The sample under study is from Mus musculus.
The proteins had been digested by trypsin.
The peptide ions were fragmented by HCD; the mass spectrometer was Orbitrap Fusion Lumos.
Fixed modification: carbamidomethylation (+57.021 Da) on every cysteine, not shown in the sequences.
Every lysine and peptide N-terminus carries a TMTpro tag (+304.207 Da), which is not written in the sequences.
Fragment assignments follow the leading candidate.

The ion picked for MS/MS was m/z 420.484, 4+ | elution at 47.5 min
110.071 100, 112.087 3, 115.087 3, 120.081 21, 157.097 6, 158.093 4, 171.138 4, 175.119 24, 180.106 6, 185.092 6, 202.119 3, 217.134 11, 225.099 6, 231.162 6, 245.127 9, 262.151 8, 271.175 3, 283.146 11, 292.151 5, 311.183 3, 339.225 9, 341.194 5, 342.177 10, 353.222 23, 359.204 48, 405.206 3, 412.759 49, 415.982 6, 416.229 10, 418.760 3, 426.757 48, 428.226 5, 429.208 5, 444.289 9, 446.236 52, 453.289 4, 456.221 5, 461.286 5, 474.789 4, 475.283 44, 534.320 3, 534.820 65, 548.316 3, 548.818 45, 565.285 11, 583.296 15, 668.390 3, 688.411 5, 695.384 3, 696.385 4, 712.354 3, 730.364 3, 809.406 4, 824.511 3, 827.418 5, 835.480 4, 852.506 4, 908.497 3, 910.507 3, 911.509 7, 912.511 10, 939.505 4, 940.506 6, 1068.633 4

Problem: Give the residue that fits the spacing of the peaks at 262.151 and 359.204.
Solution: The gap equals 97.053 and corresponds to proline (P), which has a residue mass of 97.053.

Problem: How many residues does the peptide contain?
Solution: Its length is 11 residues.

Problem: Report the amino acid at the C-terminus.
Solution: It is arginine (R).

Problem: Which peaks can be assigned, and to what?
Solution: y1+ (175.119); y2+ (262.151); y3+ (359.204); y3++ (180.106); y4+ (446.236); y5+ (583.296); y5++ (292.151); y6+ (730.364); y7+ (827.418); b1++ (231.162); b3++ (353.222); b4+ (852.506); b4++ (426.757); b5++ (475.283); b6++ (548.818); y1-NH3+ (158.093); y2-NH3+ (245.127); y3-H2O+ (341.194); y3-NH3+ (342.177); y4-H2O+ (428.226); y4-NH3+ (429.208); y5-H2O+ (565.285); y5-H2O++ (283.146); y6-H2O+ (712.354); y7-H2O+ (809.406); y7-H2O++ (405.206); b2-NH3++ (271.175); b3-NH3+ (688.411); b4-NH3+ (835.480); a4+ (824.511); p-H2O++++ (415.982); p-NH3++++ (416.229); int SP-CO (157.097); int SP (185.092); int HS (225.099); imm. H (110.071); imm. R-NH3 (112.087); imm. F (120.081)

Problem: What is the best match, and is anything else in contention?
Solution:
1. RPFFPFHSPSR, probability 99%

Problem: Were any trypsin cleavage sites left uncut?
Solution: Zero missed sites.